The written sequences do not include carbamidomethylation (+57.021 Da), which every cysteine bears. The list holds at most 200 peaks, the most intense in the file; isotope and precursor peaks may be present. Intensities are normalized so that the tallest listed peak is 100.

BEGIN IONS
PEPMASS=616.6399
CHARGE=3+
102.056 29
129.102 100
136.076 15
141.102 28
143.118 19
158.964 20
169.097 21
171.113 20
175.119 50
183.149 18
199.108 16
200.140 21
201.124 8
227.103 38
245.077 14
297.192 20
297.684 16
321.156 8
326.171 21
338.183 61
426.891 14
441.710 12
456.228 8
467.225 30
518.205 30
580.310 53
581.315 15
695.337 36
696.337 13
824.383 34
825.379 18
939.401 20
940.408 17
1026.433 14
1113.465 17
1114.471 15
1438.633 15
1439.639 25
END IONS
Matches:
1. LPAKPEVSSDEDIQ(+0.98)YR | 99%
PTMs: deamidation on Q14; Theoretical neutral mass: 1846.8949 Da; Mass error: +1.6 ppm; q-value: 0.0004; From protein: Trifunctional enzyme subunit alpha, mitochondrial (Hadha, Q64428); Position in protein: 661-676; Organism: Rattus norvegicus; Order taken from the database: L1-K4, P5-V7
Explained peaks:
immonium E 102.056
immonium Y 136.076
PA-CO internal 141.102
PA internal 169.097
y1+ 175.119
a2+ 183.149
PE-CO internal 199.108
AK internal 200.140
PE internal 227.103
DE internal 245.077
PAK internal 297.192
y2-NH3+ 321.156
PEV internal 326.171
y2+ 338.183
y3+ 467.225
y4+ 580.310
y4+ isotope 581.315
y5+ 695.337
y5+ isotope 696.337
y6+ 824.383
y6+ isotope 825.379
y7+ 939.401
y7+ isotope 940.408
y8+ 1026.433
y9+ 1113.465
y9+ isotope 1114.471
y12+ 1438.633
y12+ isotope 1439.639

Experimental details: This one is from Rattus norvegicus. Digested with trypsin.